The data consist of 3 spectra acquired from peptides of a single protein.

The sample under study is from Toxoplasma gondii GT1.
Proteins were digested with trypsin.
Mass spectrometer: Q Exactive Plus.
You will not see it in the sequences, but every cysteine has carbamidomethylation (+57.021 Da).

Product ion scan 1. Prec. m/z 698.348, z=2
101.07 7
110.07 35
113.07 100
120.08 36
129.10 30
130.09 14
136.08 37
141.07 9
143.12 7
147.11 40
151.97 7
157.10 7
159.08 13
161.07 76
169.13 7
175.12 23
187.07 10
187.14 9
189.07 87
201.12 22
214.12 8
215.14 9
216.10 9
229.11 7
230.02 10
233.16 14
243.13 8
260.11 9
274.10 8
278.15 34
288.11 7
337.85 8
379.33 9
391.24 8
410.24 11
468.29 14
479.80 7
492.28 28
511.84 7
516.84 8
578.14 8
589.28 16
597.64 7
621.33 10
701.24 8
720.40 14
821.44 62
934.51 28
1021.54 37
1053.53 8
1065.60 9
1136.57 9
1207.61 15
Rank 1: GMADSLTVETIMK (prob. 0.99)
Fragment ions: [(189.07, "b2"), (161.07, "a2"), (821.44, "y7"), (147.11, "y1"), (1021.54, "y9"), (278.15, "y2"), (129.10, "y1-H2O"), (492.28, "y4"), (934.51, "y8"), (201.12, "internal SL"), (1207.61, "y11"), (720.40, "y6"), (130.09, "y1-NH3"), (159.08, "internal AD-CO"), (621.33, "y5"), (187.07, "internal AD"), (260.11, "b3"), (187.14, "internal LT-CO"), (215.14, "internal LT"), (1136.57, "y10"), (391.24, "y3"), (274.10, "internal ADS")]

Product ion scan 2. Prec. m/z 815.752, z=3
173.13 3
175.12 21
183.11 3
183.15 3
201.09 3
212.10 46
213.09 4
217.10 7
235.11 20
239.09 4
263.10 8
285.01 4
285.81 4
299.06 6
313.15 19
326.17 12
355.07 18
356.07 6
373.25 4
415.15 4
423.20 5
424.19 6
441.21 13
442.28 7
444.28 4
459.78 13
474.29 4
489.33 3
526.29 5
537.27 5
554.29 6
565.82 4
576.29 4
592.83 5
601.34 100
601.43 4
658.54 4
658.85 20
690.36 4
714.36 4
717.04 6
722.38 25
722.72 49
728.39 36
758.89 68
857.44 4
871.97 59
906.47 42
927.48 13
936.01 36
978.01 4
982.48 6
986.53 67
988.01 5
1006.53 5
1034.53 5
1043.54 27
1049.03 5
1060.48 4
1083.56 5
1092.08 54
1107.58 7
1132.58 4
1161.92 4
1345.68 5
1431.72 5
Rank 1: FDPNTQLIAEDAPDRLFEVVR (prob. 0.99)
Fragment ions: [(601.34, "y10²⁺"), (758.89, "y13²⁺"), (986.53, "y17²⁺"), (871.97, "y15²⁺"), (1092.08, "y19²⁺"), (212.10, "internal PN"), (728.39, "y19³⁺"), (936.01, "y16²⁺"), (1043.54, "y18²⁺"), (175.12, "y1"), (235.11, "a2"), (658.85, "y11²⁺"), (313.15, "internal PNT"), (459.78, "y7²⁺"), (927.48, "y16-NH3²⁺"), (441.21, "internal PNTQ"), (263.10, "b2"), (554.29, "internal PNTQL"), (1034.53, "y18-H2O²⁺"), (1083.56, "y19-NH3²⁺"), (978.01, "y17-NH3²⁺"), (714.36, "y12-H2O²⁺"), (373.25, "y3"), (213.09, "internal DP"), (565.82, "y9²⁺"), (201.09, "internal AE")]

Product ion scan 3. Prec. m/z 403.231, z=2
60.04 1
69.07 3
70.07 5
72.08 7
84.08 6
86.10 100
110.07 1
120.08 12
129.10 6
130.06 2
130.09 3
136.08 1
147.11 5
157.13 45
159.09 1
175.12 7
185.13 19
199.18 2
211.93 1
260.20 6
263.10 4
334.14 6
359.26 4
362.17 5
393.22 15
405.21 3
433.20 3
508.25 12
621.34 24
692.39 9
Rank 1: ALLDFAR (prob. 0.98)
Fragment ions: [(86.10, "imm. L/I"), (157.13, "a2"), (621.34, "y5"), (185.13, "b2"), (393.22, "y3"), (120.08, "imm. F"), (508.25, "y4"), (175.12, "y1"), (334.14, "internal DFA"), (263.10, "internal DF")]

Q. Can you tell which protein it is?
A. Protein kinase domain-containing protein (TGGT1_321650, S7VRX1).

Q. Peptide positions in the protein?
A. GMADSLTVETIMK (431-443), ALLDFAR (834-840), FDPNTQLIAEDAPDRLFEVVR (949-969).

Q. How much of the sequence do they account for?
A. 3% of the protein: 41 of 1375 residues.